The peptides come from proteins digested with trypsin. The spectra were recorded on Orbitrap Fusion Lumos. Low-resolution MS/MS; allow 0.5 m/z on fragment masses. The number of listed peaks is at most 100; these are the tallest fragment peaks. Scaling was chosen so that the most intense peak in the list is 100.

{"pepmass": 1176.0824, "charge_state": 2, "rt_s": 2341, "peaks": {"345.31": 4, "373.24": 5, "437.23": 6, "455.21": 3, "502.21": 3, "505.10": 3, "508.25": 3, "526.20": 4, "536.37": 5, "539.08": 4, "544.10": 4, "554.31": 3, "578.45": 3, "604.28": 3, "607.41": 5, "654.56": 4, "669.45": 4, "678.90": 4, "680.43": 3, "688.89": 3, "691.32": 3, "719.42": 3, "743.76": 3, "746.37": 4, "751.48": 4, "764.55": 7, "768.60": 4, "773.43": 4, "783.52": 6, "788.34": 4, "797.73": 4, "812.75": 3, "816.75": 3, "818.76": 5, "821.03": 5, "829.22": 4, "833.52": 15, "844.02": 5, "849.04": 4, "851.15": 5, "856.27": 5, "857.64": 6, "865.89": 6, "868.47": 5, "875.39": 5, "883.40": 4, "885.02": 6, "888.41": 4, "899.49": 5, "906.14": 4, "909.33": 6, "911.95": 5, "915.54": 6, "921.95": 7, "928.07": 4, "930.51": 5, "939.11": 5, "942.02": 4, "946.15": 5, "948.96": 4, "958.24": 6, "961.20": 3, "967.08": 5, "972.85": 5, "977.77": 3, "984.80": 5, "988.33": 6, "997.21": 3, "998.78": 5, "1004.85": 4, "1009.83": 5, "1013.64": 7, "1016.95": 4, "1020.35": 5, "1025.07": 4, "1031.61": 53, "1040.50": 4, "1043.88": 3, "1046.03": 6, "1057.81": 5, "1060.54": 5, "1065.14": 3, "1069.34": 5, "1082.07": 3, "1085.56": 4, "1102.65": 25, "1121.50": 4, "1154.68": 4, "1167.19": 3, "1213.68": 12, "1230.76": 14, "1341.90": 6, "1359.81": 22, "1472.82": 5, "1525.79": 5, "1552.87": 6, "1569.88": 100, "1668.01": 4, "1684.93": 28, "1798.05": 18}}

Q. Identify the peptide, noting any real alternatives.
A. FGYSVLDPIEQAPTPEFDAVR
ID confidence: 99%

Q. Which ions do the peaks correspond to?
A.
y3 345.31
b4-H2O 437.23
b4 455.21
b5-H2O 536.37
b5 554.31
y5 607.41
y6-NH3 719.42
b7-H2O 764.55
y7 833.52
y9-H2O 1013.64
y9 1031.61
y10 1102.65
y11-NH3 1213.68
y11 1230.76
y12 1359.81
y13 1472.82
y14-NH3 1552.87
y14 1569.88
y15 1684.93
y16 1798.05

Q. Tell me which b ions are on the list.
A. b4 and b5.

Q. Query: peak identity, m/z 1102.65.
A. Ion y10 is the peak at m/z 1102.65: the last 10 residues (APTPEFDAVR), charge 1+.

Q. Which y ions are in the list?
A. y3, y5, y7, y9, y10, y11, y12, y13, y14, y15 and y16.

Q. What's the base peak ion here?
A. What appears at m/z 1569.88 is y14, namely the last 14 residues (PIEQAPTPEFDAVR), charge 1+.